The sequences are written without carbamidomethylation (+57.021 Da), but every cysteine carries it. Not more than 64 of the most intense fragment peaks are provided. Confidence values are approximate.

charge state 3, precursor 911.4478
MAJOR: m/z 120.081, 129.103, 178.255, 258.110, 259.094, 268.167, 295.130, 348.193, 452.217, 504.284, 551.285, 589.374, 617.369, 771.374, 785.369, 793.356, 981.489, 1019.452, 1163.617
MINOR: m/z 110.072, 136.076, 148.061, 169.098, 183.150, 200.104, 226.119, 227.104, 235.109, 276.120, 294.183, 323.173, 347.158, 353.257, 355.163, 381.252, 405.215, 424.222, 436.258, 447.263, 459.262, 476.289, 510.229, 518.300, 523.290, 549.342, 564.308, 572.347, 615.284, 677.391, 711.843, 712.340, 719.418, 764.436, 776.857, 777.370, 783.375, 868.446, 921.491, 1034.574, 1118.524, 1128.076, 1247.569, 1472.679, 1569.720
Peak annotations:
y9	1019.45
b12	1163.62
int EPPQ	452.22
int PPQEV	551.29
y2-H2O	258.11
b3	268.17
y7	771.37
y2-NH3	259.09
b10	921.49
int PPQ	323.17
b6	549.34
b11	1034.57
y2	276.12
b4	381.25
y13	1472.68
a4	353.26
int PPV	294.18
y11	1247.57
y10	1118.52
int PSMGLE	615.28
y14	1569.72
y1	148.06
int PGLPA	436.26
int PQE	355.16
a2	183.15
y3	347.16
Candidate sequences: {"LPGLPAPSMGLEPPQEVPEPPVMAQE with a sodium ion in place of a proton (+21.982 Da); the site is not settled": 0.90}
From protein: Protein SON (SON, P18583); Position in protein: 453-478; Species: Homo sapiens; Measured neutral mass: 2731.322 Da

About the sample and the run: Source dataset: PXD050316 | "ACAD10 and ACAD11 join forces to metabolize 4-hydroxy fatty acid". The material is from Homo sapiens. Experimental condition: material: cell lysate affinity pull-down; extract: anti-HA pull-down. Peptides were generated by digestion with Glu-C. Instrument used: Orbitrap Fusion Lumos. Fragmentation used: HCD.